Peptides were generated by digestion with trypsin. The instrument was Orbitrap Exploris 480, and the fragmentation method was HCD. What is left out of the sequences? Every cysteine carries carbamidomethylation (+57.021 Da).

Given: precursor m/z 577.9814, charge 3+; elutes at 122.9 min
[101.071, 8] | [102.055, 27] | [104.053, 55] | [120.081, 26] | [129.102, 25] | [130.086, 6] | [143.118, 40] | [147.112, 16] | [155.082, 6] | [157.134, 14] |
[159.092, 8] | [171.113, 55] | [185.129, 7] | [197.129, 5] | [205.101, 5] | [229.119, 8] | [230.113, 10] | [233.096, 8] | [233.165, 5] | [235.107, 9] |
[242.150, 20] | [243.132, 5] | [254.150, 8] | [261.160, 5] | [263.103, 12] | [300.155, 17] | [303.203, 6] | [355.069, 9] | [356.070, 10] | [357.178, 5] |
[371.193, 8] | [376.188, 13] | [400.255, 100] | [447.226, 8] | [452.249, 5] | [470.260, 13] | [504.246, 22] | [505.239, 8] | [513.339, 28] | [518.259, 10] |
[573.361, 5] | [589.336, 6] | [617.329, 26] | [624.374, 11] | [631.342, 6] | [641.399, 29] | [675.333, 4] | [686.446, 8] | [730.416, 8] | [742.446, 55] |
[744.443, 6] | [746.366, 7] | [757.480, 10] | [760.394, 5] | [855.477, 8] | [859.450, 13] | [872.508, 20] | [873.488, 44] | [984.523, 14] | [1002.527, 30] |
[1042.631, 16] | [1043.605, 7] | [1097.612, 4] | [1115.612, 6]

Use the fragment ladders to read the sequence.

Precursor m/z 577.9814 at 3+ works out to 1730.922 Da neutral mass.

The y-ion series, read from the C-terminus, with a start of 19.018 (water plus a proton):
y1 147.112: +128.094 = K
y(n) 303.203: +156.091 = a mass that would fit R, or G + V
y(n) 400.255: +97.052 = P
y(n) 513.339: +113.084 = L/I
y(n) 641.399: +128.060 = Q
y(n) 742.446: +101.047 = T
y(n) 873.488: +131.042 = M
y(n) 1002.527: +129.039 = E
y(n) 1115.612: +113.085 = L/I
Between the last y ion and the whole peptide (MH+): 616.32 = an open gap

b ions, from the N-terminus, starting at a proton (1.007):
b2 171.113: +170.106 = a mass that would fit A + V, or G + L/I
b3 242.150: +71.037 = A
b5 470.260: +228.110 = a mass that would fit D + L/I, or E + V, or M + P
b6 617.329: +147.069 = F
b7 730.416: +113.087 = L/I
b8 859.450: +129.034 = E

Combined: {170.106}A{228.110}FLEMTQLP{156.091}K. These steps give only the mass of each gap. L = Leu or Ile.

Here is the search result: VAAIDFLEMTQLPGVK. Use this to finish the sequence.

Gap 170.106 -> VA (170.106)
Gap 228.110 -> ID (228.111)
Gap 156.091 -> GV (156.090)
The peptide's calculated mass is 1730.928 Da.

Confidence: 99%
Marked peaks:
immonium Q 101.071
immonium E 102.055
immonium M 104.053
immonium F 120.081
y1-H2O 129.102
y1-NH3 130.086
a2 143.118
y1 147.112
internal PG 155.082
internal AI-CO 157.134
b2 171.113
internal AI 185.129
internal MT-CO 205.101
internal ID 229.119
internal TQ 230.113
internal MT 233.096
internal FL-CO 233.165
internal DF-CO 235.107
b3 242.150
internal LE 243.132
internal PGV 254.150
internal FL 261.160
internal DF 263.103
internal AID 300.155
y3 303.203
internal AAID 371.193
internal IDF 376.188
y4 400.255
internal AIDF 447.226
b5-H2O 452.249
b5 470.260
y5 513.339
a6 589.336
b6 617.329
y6-NH3 624.374
y6 641.399
b7 730.416
y7 742.446
y8-H2O 855.477
b8 859.450
y8 873.488
y9-H2O 984.523
y9 1002.527
y10 1115.612
Probably co-isolated: LGLDALVDVLK (2+), giving y5 573.361, y6 686.446, y7 757.480, y8 872.508